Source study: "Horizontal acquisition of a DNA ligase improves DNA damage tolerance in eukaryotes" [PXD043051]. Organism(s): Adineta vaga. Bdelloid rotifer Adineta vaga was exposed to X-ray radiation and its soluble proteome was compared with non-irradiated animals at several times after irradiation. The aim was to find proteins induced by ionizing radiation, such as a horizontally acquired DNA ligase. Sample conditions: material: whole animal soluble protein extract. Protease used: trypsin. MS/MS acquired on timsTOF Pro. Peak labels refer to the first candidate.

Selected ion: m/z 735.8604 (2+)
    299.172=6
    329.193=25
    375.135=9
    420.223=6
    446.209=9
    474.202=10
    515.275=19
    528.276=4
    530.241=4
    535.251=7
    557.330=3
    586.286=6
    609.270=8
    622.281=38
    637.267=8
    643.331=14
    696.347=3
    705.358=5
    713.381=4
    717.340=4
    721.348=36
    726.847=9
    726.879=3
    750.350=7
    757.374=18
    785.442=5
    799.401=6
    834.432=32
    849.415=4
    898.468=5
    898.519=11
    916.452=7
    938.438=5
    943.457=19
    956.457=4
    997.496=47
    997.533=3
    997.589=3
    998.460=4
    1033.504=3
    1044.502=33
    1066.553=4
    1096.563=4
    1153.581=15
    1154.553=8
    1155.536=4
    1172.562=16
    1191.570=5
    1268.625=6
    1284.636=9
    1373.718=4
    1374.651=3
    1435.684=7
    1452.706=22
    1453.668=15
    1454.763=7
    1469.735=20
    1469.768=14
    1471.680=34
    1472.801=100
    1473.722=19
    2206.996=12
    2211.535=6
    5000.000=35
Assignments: y3 = 329.193, y4 = 515.275, y5 = 643.331, y6 = 757.374, y7 = 943.457, y8 = 1044.502, y9 = 1172.562, b3 = 299.172, b5 = 528.276, b8 = 956.457, y9-H2O = 1154.553, y9-NH3 = 1155.536, y10-NH3 = 1268.625, b6-H2O = 696.347, b8-H2O = 938.438
Top hit: GQIQTWNQWPGR
Est. probability: 90%
Next best: none found
Chemical formula: C66H95N21O18 | Monoisotopic mass: 1469.7164 Da | Mass error: -6.9 ppm | Bonds covered: 7 of 11 | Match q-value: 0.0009 | Neutral mass: 1469.706 Da | Order taken from the database: G1-I3, P10-R12